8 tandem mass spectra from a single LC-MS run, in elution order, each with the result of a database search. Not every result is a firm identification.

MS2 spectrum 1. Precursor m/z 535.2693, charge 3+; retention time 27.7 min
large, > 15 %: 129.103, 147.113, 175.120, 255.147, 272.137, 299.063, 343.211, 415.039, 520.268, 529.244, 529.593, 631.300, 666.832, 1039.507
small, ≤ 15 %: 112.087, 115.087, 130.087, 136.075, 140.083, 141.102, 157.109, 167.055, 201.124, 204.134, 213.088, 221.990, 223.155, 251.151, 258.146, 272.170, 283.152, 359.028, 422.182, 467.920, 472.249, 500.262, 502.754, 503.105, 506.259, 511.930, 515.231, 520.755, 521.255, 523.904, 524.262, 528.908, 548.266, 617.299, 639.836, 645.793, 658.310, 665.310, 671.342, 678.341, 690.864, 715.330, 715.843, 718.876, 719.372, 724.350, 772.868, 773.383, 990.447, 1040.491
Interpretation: RDHRPPC(+71.04)AQEAPR, moderate, 70%
Fragment matches:
y(1) 175.120
y(2) 272.170
y(3) 343.211
y(4) 472.249
y(6) 671.342
y(9) 1039.507
y(11)^2 666.832
y(12)^2 724.350
b(2) 272.137
b(4)^2 283.152
b(8)^2 502.754
b(10)^2 631.300
b(12)^2 715.330
y(1)-H2O 157.109
y(2)-NH3 255.147
y(12)-NH3^2 715.843
b(4)-NH3 548.266
b(11)-NH3^2 658.310
precursor-NH3^3 529.593
immonium R-NH3 112.087

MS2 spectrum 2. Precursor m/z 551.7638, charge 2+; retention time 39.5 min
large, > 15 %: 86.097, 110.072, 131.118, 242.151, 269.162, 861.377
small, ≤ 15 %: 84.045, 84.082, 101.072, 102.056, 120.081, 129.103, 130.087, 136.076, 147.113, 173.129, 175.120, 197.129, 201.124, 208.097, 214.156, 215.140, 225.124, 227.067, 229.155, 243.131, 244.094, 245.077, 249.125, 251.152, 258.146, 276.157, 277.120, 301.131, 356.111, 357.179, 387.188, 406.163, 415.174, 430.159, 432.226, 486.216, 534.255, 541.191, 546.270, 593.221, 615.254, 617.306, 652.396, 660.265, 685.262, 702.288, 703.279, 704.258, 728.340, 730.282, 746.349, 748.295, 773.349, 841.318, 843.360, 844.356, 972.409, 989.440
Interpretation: LQDEANYHL, very high, 99%
Error: +3.6 ppm
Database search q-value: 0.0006
Termini: one end was not made by the enzyme
Fragment matches:
y(2) 269.162
y(3) 432.226
y(4) 546.270
y(5) 617.306
y(6) 746.349
y(7) 861.377
y(8) 989.440
b(2) 242.151
b(3) 357.179
y(2)-H2O 251.152
y(6)-H2O 728.340
y(7)-H2O 843.360
y(7)-NH3 844.356
y(8)-NH3 972.409
b(2)-NH3 225.124
a(2) 214.156
internal DE-H2O 227.067
internal QD 244.094
internal DE 245.077
internal YH 301.131
internal NYH 415.174
internal DEAN 430.159
immonium E-H2O 84.045
immonium L/I 86.097
immonium Q 101.072
immonium E 102.056
immonium H 110.072
immonium Y 136.076

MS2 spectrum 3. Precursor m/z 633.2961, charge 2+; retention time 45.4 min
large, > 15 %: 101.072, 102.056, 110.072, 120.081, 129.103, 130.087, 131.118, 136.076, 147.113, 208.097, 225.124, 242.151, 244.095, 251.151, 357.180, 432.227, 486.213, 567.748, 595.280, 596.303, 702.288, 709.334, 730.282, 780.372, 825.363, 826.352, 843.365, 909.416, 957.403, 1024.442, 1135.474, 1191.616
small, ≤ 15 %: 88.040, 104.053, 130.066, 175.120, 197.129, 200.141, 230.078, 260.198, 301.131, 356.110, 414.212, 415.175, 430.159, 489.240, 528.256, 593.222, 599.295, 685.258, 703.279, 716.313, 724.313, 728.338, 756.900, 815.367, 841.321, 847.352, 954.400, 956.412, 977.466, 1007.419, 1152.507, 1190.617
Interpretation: LQDEANYHLY, very high, 99%
Error: +4.1 ppm
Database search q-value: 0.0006
Termini: one end was not made by the enzyme
Fragment matches:
y(3) 432.227
y(5) 709.334
y(6) 780.372
y(7) 909.416
y(8) 1024.442
y(9) 1152.507
b(2) 242.151
b(3) 357.180
y(8)-NH3 1007.419
y(9)-NH3 1135.474
y(9)-H2O^2 567.748
b(2)-NH3 225.124
b(8)-NH3 954.400
internal NYH 415.175
internal DEAN 430.159
internal ANYH 486.213
internal NYHL 528.256
immonium D 88.040
immonium Q 101.072
immonium E 102.056
immonium H 110.072
immonium Y 136.076

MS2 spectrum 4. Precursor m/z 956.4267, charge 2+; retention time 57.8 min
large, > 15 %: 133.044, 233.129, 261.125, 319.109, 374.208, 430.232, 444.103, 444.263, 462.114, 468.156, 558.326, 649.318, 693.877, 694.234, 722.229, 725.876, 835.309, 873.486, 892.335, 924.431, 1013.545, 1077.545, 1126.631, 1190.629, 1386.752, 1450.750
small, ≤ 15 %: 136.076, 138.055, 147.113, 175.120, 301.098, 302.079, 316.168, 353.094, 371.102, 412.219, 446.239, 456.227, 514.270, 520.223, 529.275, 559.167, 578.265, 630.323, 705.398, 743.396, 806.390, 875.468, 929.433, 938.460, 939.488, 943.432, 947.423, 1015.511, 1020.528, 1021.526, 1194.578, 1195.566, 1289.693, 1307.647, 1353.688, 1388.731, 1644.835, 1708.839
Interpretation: C(+39.99)ASC(+57.02)PYLGM(+15.99)PAFKPGEK, moderate, 70%
Fragment matches:
y(1) 147.113
y(4) 430.232
y(5) 558.326
y(6) 705.398
y(8) 873.486
y(9) 1020.528
y(10) 1077.545
y(11) 1190.629
y(12) 1353.688
y(13) 1450.750
y(13)^2 725.876
b(3) 302.079
b(4) 462.114
b(5) 559.167
b(6) 722.229
b(7) 835.309
b(8) 892.335
y(4)-H2O 412.219
y(10)-CH4SO 1013.545
y(11)-CH4SO 1126.631
y(12)-CH4SO 1289.693
y(13)-CH4SO 1386.752
y(13)-CH4SO^2 693.877
b(4)-H2O 444.103
a(6) 694.234
precursor-CH4SO^2 924.431
precursor-H2O^2 947.423
internal PY-CO 233.129
internal PY 261.125
internal ASC(+57.02)-H2O 301.098
internal PAF 316.168
internal ASC(+57.02) 319.109
internal PYL 374.208
internal PAFK 444.263
internal PYLGM(+15.99) 578.265
immonium C(cam) 133.044
immonium Y 136.076
y(9) iso1 1021.526

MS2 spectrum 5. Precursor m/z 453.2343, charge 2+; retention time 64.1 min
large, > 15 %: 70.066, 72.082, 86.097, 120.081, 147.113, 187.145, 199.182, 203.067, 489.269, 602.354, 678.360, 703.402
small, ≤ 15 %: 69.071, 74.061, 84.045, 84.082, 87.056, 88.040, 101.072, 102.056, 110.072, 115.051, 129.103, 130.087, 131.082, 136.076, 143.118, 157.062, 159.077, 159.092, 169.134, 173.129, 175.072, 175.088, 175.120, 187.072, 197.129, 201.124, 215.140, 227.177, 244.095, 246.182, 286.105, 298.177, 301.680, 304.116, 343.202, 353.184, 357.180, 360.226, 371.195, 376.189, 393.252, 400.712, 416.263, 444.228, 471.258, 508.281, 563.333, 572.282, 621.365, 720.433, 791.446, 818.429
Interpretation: SDTIENVK, very high, 99%
Error: +4.3 ppm
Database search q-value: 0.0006
Termini: one end was not made by the enzyme
Fragment matches:
y(1) 147.113
y(2) 246.182
y(3) 360.226
y(4) 489.269
y(5) 602.354
y(5)^2 301.680
y(6) 703.402
y(7) 818.429
b(2) 203.067
b(3) 304.116
y(1)-H2O 129.103
y(1)-NH3 130.087
y(3)-NH3 343.202
y(4)-H2O 471.258
y(7)-H2O^2 400.712
b(3)-H2O 286.105
a(2) 175.072
precursor-H2O^2 444.228
internal TI-CO 187.145
internal TI-H2O 197.129
internal TI 215.140
internal EN 244.095
internal IEN 357.180
immonium V 72.082
immonium T 74.061
immonium E-H2O 84.045
immonium K-NH3 84.082
immonium L/I 86.097
immonium N 87.056
immonium D 88.040
immonium E 102.056

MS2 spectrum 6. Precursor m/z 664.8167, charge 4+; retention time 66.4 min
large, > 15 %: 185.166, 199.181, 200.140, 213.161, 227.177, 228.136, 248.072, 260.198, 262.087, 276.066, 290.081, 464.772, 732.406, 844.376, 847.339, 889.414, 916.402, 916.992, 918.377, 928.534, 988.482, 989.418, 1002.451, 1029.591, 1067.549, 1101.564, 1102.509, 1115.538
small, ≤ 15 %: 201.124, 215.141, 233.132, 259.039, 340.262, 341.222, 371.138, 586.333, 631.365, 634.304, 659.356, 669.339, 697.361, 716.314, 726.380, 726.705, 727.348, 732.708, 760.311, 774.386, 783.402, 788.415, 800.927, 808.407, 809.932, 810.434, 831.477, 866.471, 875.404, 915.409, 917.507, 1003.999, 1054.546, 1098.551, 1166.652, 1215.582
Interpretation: DC(+57.02)WSTC(+71.04)TLSHDIHTPVNMQVLK, high, 85%
Error: +5.0 ppm
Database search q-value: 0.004
Fragment matches:
y(2) 260.198
y(6) 732.406
y(7) 831.477
y(8) 928.534
y(8)^2 464.772
y(9) 1029.591
y(10) 1166.652
y(14)^2 809.932
y(15)^2 866.471
y(16)^2 916.992
y(17)^2 1003.999
y(18)^2 1054.546
b(2) 276.066
y(11)-H2O^2 631.365
y(14)-H2O^2 800.927
a(2) 248.072
internal QVL 341.222
internal PVNMQV 669.339
y(14)^2 iso1 810.434

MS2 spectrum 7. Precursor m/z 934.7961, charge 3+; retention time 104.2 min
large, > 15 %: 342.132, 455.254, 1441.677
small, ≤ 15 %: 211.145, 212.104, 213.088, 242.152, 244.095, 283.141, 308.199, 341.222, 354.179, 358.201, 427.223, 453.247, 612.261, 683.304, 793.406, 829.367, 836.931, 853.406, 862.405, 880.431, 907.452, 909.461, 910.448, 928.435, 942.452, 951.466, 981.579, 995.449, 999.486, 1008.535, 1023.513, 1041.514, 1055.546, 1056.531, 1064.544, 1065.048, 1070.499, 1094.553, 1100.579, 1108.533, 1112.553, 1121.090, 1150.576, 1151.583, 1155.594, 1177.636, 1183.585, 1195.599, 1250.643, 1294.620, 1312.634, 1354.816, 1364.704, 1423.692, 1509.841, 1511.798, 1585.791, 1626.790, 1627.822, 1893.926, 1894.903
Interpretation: LGLGIDEDEVAAEEPNAAVPDEIPPLE, high, 90%
Error: +6.1 ppm
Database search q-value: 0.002
Termini: one end was not made by the enzyme
Fragment matches:
y(3) 358.201
y(4) 455.254
y(8) 909.461
y(9) 1008.535
y(11) 1150.576
b(4) 341.222
b(9) 942.452
b(10) 1041.514
b(11) 1112.553
b(12) 1183.585
b(13) 1312.634
b(14) 1441.677
b(19) 1893.926
b(10)-H2O 1023.513
b(11)-H2O 1094.553
b(13)-H2O 1294.620
b(14)-H2O 1423.692
a(12) 1155.594
internal IP 211.145
internal PN 212.104
internal PD 213.088
internal VAA 242.152
internal PNA 283.141
internal IPP 308.199
internal PDE 342.132
internal PNAA 354.179
internal PNAAV 453.247
y(11) iso1 1151.583

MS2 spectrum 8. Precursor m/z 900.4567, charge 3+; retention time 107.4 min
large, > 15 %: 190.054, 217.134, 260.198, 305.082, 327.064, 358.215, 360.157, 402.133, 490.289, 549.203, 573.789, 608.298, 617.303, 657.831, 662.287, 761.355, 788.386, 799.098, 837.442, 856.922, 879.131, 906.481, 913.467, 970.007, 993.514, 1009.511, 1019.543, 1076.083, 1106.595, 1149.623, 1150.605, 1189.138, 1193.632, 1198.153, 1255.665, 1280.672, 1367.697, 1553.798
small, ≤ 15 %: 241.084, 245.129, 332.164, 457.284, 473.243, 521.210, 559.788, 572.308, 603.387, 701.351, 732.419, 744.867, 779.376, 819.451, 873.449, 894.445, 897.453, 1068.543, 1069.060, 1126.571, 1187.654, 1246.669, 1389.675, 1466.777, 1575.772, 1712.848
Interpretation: none found

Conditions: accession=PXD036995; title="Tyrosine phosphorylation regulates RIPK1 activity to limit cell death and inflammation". Taxon: Homo sapiens. The study asks how tyrosine phosphorylation of RIPK1 regulates TNF-induced cell death and inflammation. For the proteomics part, Flag-tagged human RIPK1 was overexpressed in HEK293T cells and immunoprecipitated to identify associated proteins, including candidate kinases, by LC-MS/MS of excised gel bands. Experimental condition: strain: HEK293T; material: cells; genotype: overexpression of Flag-tagged human RIPK1; treatment: anti-Flag pull-down of Flag-RIPK1; extract: anti-Flag immunoprecipitate, in-gel tryptic digest. Proteins were proteolysed with trypsin. Mass spectrometer Orbitrap Fusion, fragmentation HCD.